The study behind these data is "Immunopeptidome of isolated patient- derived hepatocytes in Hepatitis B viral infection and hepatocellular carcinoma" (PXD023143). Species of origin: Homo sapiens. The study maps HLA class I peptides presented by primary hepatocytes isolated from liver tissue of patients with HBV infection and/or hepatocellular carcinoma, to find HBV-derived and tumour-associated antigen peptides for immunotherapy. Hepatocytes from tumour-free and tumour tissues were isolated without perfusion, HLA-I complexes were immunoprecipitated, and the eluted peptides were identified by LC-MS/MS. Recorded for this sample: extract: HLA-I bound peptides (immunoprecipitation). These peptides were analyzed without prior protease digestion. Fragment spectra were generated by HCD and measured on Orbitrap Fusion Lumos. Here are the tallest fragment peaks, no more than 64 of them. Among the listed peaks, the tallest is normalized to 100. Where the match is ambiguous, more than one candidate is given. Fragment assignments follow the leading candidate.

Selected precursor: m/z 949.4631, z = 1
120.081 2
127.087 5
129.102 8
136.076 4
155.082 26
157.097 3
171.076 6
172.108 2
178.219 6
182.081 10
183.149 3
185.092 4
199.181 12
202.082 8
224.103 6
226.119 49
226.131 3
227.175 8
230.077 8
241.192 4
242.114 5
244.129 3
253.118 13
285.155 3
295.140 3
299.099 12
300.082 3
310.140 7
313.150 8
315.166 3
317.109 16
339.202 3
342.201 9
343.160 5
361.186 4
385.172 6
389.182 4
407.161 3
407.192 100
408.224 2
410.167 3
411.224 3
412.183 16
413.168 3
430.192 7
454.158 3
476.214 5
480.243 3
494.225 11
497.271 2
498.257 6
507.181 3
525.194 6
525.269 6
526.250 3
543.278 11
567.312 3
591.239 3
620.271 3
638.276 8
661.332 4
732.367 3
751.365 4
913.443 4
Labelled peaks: 182.081 (y1+ +Y) | 253.118 (y2+ +A) | 310.140 (y3+ +G) | 407.192 (y4+ +P) | 494.225 (y5+ +S) | 227.175 (b2+ +IL) | 342.201 (b3+ +D) | 543.278 (b5+ +NS) | 389.182 (y4-H2O+) | 476.214 (y5-H2O+) | 591.239 (y6-NH3+) | 525.269 (b5-H2O+) | 526.250 (b5-NH3+) | 751.365 (b8-NH3+) | 199.181 (a2+) | 127.087 (int. PG-CO) | 155.082 (int. PG) | 157.097 (int. SP-CO) | 185.092 (int. SP) | 202.082 (int. NS) | 224.103 (int. SPG-H2O) | 226.119 (int. PGA) | 230.077 (int. DN) | 242.114 (int. SPG) | 299.099 (int. DNS-H2O) | 313.150 (int. SPGA) | 317.109 (int. DNS) | 343.160 (int. LDN) | 430.192 (int. LDNS) | 136.076 (imm Y)
Call: ILDNSPGAY (prob. 0.99)
Elemental formula: C42H64N10O15
Theoretical neutral mass: 948.4553 Da
Explained intensity: 73%
Bonds covered: 7 of 8
Protein match: CTD nuclear envelope phosphatase 1 (CTDNEP1, O95476)
Protein positions: 184-192
Species: Homo sapiens